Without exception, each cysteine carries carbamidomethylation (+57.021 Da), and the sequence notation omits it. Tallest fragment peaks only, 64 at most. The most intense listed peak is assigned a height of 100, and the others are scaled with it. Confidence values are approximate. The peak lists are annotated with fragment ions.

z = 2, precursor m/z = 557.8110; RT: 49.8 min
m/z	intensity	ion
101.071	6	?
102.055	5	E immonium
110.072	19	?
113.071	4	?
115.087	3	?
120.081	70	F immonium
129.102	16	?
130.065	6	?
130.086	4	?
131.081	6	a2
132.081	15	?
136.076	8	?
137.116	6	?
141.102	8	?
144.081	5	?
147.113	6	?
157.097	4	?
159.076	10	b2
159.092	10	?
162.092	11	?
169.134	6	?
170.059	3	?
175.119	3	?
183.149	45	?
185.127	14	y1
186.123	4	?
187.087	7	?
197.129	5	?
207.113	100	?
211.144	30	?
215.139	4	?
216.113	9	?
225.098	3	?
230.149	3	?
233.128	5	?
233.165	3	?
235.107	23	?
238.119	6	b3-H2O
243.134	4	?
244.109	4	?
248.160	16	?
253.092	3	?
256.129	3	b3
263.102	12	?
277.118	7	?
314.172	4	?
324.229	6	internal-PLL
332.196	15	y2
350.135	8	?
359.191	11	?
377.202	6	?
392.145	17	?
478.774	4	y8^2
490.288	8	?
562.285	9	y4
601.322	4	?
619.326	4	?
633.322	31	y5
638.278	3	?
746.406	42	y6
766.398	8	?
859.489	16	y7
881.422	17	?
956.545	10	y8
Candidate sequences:
1. GTPLLATEFR(+10)	99%
Formula: C44[13C]6H81N9[15N]4O15; Observed mass: 1113.607 Da

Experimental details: The biological material was derived from Homo sapiens. Enzyme used for proteolysis: trypsin. The spectra come from Q Exactive, and fragmentation was by HCD.